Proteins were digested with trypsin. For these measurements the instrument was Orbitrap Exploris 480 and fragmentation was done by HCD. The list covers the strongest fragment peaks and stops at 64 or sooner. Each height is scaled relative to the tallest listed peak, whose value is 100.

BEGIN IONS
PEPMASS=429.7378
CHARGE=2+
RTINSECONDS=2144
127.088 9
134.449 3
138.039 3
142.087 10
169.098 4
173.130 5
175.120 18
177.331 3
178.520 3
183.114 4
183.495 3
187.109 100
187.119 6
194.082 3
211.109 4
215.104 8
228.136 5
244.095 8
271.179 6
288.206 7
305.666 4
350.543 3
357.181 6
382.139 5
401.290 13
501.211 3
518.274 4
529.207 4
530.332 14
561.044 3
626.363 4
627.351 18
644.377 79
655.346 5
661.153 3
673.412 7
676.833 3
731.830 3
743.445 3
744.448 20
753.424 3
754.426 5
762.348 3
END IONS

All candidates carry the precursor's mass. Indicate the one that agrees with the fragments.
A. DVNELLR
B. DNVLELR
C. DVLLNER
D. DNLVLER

Answer: A

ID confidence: 99%
Explained peaks:
y1	175.12
y2	288.21
y3	401.29
y4	530.33
y5	644.38
y6	743.45
b2	215.10
y2-NH3	271.18
y5-H2O	626.36
y5-NH3	627.35
a2	187.11
internal NE	244.10
internal NEL	357.18